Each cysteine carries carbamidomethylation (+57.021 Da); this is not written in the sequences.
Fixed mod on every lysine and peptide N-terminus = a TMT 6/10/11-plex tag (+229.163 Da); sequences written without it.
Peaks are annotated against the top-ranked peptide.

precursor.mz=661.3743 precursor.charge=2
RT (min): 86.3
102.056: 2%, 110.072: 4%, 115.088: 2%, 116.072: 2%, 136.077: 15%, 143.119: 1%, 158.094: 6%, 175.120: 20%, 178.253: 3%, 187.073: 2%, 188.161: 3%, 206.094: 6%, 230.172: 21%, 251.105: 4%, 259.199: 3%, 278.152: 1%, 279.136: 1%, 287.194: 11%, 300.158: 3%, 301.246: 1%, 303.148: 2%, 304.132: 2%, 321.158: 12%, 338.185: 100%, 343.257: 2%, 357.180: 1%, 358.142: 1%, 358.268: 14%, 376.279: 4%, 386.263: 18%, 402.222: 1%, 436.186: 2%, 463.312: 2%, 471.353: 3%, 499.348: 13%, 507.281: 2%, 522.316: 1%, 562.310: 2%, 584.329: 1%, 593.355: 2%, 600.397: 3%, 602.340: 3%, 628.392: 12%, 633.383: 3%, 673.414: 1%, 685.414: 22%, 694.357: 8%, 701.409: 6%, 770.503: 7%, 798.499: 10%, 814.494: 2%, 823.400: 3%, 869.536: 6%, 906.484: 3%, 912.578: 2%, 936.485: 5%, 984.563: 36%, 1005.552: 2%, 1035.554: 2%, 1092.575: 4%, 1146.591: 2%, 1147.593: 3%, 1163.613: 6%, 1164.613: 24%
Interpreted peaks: 102.056 immonium E | 136.077 immonium Y | 158.094 y1-NH3 | 175.120 y1 | 187.073 internal EG | 230.172 intact tag | 259.199 a1 | 287.194 b1 | 300.158 internal IEG | 321.158 y2-NH3 | 338.185 y2 | 357.180 internal GLAD | 358.268 a2 | 386.263 b2 | 436.186 y3-NH3 | 471.353 a3 | 499.348 b3 | 600.397 a4 | 628.392 b4 | 685.414 b5 | 694.357 y6 | 770.503 a6 | 798.499 b6 | 823.400 y7 | 869.536 b7 | 936.485 y8 | 984.563 b8 | 1035.554 y9
Candidates: {"GVIEGLADYR": "secure"}
Molecular formula: C56[13C]4H97N14[15N]O18
Matched intensity: 77%

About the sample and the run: Taxon: Desulfitobacterium hafniense DCB-2. Proteins were proteolysed with trypsin. Spectra from Orbitrap Fusion Lumos, fragmentation method HCD.